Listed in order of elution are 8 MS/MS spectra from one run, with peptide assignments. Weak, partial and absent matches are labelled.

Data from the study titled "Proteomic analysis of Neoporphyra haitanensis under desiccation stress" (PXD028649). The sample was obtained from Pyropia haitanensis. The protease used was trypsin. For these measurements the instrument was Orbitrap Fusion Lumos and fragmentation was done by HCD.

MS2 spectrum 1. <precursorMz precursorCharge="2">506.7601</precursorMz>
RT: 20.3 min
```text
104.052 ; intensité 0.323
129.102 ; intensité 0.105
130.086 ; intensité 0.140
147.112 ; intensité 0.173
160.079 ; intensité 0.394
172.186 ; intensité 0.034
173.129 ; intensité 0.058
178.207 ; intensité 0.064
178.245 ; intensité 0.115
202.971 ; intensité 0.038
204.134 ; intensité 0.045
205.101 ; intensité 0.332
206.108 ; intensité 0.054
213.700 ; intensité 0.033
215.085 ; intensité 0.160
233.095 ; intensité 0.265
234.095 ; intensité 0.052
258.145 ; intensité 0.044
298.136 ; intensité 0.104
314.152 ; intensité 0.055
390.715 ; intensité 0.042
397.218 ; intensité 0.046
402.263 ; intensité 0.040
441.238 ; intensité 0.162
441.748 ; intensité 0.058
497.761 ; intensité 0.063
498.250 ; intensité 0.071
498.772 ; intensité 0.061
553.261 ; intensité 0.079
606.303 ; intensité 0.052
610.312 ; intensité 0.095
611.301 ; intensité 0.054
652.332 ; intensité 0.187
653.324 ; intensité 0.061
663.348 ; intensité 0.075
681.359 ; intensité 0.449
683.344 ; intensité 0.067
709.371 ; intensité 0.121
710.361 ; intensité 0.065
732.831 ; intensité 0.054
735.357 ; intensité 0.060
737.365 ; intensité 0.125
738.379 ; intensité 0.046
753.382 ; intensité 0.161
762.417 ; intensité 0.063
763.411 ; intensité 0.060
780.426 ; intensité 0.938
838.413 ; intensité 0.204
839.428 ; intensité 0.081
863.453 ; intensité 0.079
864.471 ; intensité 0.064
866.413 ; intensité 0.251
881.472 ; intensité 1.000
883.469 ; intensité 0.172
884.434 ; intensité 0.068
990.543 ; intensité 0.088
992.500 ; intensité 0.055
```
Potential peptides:
1. MTVANVVEK with a sodium ion in place of a proton (+21.982 Da) (unlocalised) (90%)
Peak identities: 881.47: y8; 780.43: y7; 681.36: y6; 205.10: a2; 104.05: M immonium; 233.10: b2; 866.41: b8; 838.41: a8; 147.11: y1; 441.24: y8^2; 215.09: b2-H2O; 130.09: y1-NH3; 129.10: y1-H2O; 298.14: y2; 610.31: y5; 863.45: y8-H2O; 663.35: y6-H2O; 498.25: prec-NH3^2; 497.76: prec-H2O^2; 762.42: y7-H2O; 314.15: b3-H2O; 390.72: y7^2

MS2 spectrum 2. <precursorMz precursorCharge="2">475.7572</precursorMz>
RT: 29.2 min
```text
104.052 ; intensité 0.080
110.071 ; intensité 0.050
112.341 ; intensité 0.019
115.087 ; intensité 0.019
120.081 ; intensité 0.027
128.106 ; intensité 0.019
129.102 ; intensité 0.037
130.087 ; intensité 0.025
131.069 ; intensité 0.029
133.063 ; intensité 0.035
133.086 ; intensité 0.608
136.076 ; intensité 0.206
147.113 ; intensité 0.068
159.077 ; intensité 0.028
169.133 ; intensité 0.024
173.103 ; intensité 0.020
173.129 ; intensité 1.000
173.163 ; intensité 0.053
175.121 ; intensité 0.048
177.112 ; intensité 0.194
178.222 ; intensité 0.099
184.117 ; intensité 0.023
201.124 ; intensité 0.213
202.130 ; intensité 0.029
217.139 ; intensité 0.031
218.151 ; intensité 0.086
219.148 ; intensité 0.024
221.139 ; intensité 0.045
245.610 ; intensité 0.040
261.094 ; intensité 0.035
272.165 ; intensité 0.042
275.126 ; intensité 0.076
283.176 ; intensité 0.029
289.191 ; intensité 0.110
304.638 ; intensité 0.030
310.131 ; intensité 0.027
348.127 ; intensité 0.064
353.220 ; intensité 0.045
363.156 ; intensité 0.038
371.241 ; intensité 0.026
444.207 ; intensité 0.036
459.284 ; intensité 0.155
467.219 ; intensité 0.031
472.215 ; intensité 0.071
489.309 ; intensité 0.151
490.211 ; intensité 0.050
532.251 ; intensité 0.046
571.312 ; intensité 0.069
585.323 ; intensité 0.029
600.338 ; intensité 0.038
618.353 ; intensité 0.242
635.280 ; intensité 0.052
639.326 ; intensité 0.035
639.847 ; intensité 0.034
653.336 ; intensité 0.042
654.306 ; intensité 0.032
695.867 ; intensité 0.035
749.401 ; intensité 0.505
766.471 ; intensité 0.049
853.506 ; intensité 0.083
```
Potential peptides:
1. SLMESLAAK isolated at M+1 (99%)
Theoretical neutral mass: 948.4950 Da | Intensity explained: 50%
Peak identities: 173.13: a2; 749.40: y7; 618.35: y6; 201.12: b2; 489.31: y5; 289.19: y3; 218.15: y2; 104.05: M immonium; 147.11: y1; 348.13: int MES; 272.17: y3-NH3; 600.34: y6-H2O; 129.10: y1-H2O; 261.09: int ME; 202.13: b2 isotope; 130.09: y1-NH3

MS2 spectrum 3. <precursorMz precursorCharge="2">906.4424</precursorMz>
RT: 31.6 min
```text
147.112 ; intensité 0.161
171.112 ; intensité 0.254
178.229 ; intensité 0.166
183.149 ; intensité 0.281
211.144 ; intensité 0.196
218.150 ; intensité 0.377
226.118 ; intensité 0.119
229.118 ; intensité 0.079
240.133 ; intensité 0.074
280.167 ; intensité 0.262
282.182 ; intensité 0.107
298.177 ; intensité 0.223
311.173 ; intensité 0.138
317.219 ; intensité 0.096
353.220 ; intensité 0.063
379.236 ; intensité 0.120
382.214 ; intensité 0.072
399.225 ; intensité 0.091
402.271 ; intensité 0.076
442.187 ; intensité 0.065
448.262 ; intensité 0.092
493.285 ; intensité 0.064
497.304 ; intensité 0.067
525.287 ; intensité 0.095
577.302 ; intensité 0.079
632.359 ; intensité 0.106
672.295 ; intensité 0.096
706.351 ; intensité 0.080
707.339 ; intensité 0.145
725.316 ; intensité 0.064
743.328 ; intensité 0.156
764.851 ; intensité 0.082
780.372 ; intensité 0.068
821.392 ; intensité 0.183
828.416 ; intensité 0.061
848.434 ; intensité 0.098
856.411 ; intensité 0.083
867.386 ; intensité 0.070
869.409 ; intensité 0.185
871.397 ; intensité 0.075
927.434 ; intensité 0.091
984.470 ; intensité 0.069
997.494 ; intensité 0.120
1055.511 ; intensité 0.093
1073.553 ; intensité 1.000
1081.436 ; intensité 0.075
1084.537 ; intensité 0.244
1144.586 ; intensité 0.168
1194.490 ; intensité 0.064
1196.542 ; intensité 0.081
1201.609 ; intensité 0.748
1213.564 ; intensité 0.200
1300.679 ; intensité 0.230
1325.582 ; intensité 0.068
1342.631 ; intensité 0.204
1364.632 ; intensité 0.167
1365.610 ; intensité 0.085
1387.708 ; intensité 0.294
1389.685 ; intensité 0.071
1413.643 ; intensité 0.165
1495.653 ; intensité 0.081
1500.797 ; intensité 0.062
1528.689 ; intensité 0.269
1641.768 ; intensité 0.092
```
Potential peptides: no reliable match

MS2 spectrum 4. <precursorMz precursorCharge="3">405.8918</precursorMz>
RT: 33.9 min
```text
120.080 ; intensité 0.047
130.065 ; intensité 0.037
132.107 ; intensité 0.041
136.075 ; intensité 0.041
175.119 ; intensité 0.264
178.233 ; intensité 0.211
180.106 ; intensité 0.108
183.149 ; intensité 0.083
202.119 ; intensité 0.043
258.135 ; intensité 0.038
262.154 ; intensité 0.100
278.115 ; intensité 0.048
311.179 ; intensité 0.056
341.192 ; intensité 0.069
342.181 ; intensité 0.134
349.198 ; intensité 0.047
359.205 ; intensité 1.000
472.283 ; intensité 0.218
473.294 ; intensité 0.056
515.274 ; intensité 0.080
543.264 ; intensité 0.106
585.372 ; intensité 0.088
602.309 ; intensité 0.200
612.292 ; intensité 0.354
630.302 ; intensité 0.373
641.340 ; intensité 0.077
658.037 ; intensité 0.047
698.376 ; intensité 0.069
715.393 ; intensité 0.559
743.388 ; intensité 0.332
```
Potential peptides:
1. REWASLLPSR isolated at M+1 (90%)
Theoretical neutral mass: 1213.6568 Da | Intensity explained: 81%
Peak identities: 359.21: y3; 715.39: a6; 630.30: b5; 612.29: b5-H2O; 743.39: b6; 175.12: y1; 472.28: y4; 602.31: a5; 342.18: y3-NH3; 180.11: y3^2; 543.26: b4; 262.15: y2; 585.37: y5; 515.27: a4; 341.19: y3-H2O

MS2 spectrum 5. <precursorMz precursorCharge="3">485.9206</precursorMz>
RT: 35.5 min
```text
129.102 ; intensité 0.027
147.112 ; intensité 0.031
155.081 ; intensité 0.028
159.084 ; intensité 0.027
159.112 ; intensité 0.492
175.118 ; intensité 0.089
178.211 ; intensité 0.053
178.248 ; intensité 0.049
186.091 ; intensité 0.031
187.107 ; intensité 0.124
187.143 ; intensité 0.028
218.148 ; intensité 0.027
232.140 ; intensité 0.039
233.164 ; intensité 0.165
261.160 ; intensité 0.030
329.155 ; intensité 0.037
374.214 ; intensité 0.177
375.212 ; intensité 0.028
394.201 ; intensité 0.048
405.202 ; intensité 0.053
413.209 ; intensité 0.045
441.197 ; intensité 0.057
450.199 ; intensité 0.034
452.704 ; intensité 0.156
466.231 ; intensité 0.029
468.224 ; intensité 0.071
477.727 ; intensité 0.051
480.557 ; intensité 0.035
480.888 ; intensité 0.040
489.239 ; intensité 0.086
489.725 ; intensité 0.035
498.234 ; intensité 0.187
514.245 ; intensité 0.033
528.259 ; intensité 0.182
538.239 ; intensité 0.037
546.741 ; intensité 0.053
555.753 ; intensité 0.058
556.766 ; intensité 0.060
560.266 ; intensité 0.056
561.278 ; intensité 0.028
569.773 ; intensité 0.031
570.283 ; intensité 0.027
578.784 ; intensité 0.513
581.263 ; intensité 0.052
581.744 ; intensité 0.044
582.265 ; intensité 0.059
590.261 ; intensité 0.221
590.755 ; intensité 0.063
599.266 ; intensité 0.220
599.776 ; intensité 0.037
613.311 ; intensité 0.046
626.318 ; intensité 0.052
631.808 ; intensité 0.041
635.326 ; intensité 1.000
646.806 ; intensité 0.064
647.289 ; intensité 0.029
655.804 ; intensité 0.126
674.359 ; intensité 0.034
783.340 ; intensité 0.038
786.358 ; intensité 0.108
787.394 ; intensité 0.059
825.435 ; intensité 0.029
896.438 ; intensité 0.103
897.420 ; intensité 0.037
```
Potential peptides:
1. SVITTTISAADAAGR plus a sodium ion in place of a proton (+21.982 Da), site not determined (90%)
Peak identities: 635.33: y13^2; 578.78: y12^2; 159.11: a2; 528.26: y11^2; 374.21: y4; 187.11: b2; 175.12: y1; 582.27: y6; 626.32: y13-H2O^2; 477.73: y10^2; 232.14: y2; 569.77: y12-H2O^2

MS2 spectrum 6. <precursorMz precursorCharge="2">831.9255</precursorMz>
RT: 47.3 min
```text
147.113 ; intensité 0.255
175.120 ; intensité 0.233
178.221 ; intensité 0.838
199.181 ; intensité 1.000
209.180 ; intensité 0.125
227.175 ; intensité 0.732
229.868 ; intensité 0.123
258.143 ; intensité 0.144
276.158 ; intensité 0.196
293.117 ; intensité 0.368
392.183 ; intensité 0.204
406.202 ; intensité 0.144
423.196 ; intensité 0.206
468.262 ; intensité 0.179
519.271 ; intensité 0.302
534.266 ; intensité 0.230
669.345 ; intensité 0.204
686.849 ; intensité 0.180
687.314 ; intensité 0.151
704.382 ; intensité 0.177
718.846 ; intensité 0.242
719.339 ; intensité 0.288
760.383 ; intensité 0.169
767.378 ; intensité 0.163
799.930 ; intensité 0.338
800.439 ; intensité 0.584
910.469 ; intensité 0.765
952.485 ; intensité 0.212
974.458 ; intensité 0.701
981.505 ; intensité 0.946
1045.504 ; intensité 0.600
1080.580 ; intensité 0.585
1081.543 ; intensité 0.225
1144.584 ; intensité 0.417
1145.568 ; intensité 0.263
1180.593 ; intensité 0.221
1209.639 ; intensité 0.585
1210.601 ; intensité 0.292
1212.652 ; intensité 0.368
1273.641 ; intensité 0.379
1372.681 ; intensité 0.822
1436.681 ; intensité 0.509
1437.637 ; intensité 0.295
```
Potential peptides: no reliable match

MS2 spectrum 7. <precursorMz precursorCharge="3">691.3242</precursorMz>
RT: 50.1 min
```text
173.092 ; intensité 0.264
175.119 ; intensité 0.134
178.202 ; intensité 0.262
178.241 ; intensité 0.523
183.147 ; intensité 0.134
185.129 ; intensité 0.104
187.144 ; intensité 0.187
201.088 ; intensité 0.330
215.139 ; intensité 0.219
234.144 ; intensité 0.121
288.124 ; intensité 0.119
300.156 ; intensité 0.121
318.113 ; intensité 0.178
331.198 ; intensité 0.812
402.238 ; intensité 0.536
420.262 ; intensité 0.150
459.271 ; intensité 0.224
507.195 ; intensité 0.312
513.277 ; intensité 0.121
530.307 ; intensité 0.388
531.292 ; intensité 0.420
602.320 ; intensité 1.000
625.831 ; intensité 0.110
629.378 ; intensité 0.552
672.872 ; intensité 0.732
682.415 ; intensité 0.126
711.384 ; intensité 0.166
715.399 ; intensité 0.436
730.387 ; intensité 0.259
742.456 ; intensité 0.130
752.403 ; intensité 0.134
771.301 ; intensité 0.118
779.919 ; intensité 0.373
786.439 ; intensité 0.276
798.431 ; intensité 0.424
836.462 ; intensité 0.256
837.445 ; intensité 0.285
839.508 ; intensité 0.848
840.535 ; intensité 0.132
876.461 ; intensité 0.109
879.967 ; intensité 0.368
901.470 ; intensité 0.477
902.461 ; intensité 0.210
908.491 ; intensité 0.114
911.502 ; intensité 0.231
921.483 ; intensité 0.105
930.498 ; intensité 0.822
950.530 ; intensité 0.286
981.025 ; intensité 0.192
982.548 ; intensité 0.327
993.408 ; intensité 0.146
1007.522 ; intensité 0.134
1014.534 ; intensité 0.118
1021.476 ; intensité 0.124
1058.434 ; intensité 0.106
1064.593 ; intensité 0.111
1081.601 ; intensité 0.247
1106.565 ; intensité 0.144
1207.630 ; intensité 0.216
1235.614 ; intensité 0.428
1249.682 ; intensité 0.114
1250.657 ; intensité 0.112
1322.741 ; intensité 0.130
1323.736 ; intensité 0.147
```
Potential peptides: none found

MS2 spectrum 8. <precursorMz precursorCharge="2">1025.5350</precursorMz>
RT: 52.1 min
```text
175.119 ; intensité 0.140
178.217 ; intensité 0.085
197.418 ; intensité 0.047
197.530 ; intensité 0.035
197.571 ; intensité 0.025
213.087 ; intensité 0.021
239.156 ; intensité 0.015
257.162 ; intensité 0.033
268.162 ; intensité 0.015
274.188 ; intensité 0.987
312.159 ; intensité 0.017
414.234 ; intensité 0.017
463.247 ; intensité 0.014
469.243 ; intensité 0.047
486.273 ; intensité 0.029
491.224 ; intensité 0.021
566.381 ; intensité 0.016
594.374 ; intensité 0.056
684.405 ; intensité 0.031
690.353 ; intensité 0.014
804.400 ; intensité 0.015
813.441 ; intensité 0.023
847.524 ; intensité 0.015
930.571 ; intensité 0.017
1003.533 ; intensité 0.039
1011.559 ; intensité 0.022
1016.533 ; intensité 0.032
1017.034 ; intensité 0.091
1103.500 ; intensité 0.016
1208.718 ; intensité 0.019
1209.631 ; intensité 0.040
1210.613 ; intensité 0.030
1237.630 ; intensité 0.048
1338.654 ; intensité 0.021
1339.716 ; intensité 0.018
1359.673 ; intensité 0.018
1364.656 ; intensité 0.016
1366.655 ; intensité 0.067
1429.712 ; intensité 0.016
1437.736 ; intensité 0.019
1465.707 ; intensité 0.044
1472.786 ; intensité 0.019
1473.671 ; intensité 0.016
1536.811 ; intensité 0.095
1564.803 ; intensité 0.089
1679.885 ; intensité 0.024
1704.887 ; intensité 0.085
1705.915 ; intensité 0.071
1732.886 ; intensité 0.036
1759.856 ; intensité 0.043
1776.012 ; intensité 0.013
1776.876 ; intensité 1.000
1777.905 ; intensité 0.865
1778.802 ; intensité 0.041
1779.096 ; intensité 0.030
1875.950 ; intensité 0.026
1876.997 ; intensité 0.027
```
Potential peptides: not identified